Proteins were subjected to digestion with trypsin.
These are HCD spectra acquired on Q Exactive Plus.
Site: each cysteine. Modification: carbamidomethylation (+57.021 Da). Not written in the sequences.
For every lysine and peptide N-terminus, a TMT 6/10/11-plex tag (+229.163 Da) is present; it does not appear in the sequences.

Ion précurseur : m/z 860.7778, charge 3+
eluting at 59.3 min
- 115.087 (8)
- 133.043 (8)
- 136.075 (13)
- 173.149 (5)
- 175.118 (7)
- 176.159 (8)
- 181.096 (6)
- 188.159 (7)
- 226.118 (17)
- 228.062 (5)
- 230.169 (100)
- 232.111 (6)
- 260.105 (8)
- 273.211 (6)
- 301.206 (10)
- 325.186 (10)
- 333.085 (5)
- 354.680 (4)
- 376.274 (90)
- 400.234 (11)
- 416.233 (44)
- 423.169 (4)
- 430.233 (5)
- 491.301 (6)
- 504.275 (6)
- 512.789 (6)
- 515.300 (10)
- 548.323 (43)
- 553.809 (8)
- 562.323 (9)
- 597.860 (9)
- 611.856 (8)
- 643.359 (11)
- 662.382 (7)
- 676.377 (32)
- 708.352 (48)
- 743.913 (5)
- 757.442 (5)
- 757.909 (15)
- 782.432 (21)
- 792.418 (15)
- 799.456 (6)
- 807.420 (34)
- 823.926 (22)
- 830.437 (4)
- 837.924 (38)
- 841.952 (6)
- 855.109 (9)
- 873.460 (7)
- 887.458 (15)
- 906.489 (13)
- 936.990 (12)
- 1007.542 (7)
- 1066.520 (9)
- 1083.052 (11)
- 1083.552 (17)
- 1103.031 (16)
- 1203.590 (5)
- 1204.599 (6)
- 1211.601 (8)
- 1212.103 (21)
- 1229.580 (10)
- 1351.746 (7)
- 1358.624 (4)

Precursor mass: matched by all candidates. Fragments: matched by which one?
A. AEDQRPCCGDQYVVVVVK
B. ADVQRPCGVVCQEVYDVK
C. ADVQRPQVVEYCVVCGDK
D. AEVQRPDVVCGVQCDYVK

C, i.e. ADVQRPQVVEYCVVCGDK.

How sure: high, 99%
Peak annotations: 133.043 C(cam) immonium, 136.075 Y immonium, 226.118 internal-PQ, 230.169 whole tag, 232.111 internal-CV-CO, 260.105 internal-CV, 273.211 a1, 301.206 b1, 325.186 internal-PQV, 333.085 internal-CGD, 354.680 y4++, 376.274 y1, 400.234 b5++, 416.233 b2, 423.169 internal-YCV, 491.301 y2, 504.275 b7-NH3++, 512.789 b7++, 515.300 b3, 548.323 y3, 553.809 b8-NH3++, 562.323 b8++, 611.856 b9++, 643.359 b4, 676.377 b10++, 708.352 y4, 757.909 b11++, 782.432 b5-NH3, 799.456 b5, 807.420 y5, 837.924 b12++, 855.109 parent-NH3+++, 887.458 b13++, 906.489 y6, 936.990 b14++, 1007.542 b7-NH3, 1066.520 y7, 1083.052 y16++, 1083.552 y16++ isotope, 1103.031 b17++, 1229.580 y8, 1351.746 b10, 1358.624 y9